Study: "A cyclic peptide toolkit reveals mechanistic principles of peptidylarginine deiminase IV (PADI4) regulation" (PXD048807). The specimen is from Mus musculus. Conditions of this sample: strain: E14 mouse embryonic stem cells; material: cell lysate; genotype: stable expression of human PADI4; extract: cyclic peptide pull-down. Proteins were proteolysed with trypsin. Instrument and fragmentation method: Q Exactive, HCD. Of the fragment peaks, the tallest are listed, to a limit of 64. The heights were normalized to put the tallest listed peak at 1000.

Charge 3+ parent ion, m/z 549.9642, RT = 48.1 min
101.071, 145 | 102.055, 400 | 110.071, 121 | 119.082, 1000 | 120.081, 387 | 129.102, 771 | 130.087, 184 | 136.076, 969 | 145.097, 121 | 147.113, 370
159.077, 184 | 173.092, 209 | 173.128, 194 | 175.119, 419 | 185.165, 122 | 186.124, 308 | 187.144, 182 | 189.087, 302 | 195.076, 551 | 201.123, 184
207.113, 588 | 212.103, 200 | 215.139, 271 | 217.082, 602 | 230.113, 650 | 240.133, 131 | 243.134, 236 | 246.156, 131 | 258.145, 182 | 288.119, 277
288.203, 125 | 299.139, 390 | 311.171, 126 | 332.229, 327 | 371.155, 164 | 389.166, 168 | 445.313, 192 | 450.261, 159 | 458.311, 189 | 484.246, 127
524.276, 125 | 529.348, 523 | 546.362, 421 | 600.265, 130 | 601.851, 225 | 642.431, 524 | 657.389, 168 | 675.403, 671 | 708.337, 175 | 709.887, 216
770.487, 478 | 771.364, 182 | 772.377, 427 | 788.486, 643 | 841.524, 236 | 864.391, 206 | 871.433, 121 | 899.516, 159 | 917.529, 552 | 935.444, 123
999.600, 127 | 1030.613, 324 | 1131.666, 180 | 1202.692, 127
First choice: TQSEATLEIETLGKK
Certainty: 99%
Molecular formula: C70H122N18O27
Intensity explained: 39%
Bonds covered: 11 of 14
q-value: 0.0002
Order not shown by the fragments: T1-Q2, S3-E4, G13-K14
Labelled peaks: {"147.113": "y1 +K", "332.229": "y3 +GK", "445.313": "y4 +L", "546.362": "y5 +T", "675.403": "y6 +E", "788.486": "y7 +I", "917.529": "y8 +E", "1030.613": "y9 +L", "1131.666": "y10 +T", "1202.692": "y11 +A", "601.851": "y11++", "709.887": "y13++ +SE", "230.113": "b2 +TQ", "129.102": "y1-H2O", "130.087": "y1-NH3", "657.389": "y6-H2O", "899.516": "y8-H2O", "450.261": "y8-H2O++", "212.103": "b2-H2O", "600.265": "b6-H2O", "288.119": "SEA internal", "389.166": "SEAT internal", "101.071": "immonium Q", "102.055": "immonium E"}